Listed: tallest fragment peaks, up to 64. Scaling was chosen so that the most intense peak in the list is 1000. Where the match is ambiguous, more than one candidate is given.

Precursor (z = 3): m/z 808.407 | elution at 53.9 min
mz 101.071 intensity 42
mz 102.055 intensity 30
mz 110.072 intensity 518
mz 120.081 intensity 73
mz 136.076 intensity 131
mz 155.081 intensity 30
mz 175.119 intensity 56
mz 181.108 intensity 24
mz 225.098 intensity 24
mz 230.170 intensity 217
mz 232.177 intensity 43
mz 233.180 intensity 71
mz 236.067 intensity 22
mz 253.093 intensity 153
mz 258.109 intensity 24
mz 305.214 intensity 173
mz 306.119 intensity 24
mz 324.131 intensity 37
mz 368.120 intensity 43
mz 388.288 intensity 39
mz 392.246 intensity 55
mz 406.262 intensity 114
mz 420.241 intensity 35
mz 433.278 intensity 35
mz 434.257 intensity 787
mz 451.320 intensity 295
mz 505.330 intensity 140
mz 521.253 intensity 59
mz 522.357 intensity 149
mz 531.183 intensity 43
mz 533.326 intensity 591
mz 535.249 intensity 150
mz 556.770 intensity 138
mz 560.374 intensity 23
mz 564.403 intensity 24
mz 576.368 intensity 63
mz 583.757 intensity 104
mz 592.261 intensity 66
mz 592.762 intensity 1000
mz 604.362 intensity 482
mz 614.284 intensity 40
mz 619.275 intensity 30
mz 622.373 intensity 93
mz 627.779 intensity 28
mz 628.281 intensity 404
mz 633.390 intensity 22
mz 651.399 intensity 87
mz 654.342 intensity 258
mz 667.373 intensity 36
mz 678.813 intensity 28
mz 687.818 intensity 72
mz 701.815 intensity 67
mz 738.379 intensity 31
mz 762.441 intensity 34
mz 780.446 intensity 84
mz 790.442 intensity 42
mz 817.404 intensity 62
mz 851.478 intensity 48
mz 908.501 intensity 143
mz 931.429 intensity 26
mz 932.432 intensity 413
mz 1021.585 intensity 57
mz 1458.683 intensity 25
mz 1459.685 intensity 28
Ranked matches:
1. (+304.21)-SFDYDHDAFLGAEEAK(+304.21) (confidence 99%)
PTMs: a TMTpro tag on the N-terminus and a TMTpro tag on K16 | Chemical formula: C97[13C]14H161N21[15N]4O35 | Calculated mass: 2422.1938 Da | Bond coverage: 14 of 15 | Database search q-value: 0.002 | Neutral mass: 2422.199 Da
Annotation:
ion	m/z
b7^2	592.762
imm. H	110.072
b5	932.432
b8^2	628.281
y1	451.320
b3	654.342
whole tag	305.214
int. DH	253.093
b6^2	535.249
y2	522.357
y6	908.501
y2-17	505.330
imm. Y	136.076
b7-18^2	583.757
y3	651.399
y4	780.446
imm. F	120.081
b9^2	701.815
b4	817.404
y7	1021.585
b1	392.246
y5	851.478
int. DYDH	531.183
int. DHD	368.120
int. HDA	324.131
imm. E	102.055
b8-18^2	619.275
int. DH-28	225.098
int. GAE	258.109
y3-18	633.390

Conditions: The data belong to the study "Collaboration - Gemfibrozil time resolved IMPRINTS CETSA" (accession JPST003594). Sample from Homo sapiens. Sample details: strain: PC3; fraction: 5. The protein sample was treated with trypsin for digestion. These are HCD spectra acquired on Q Exactive.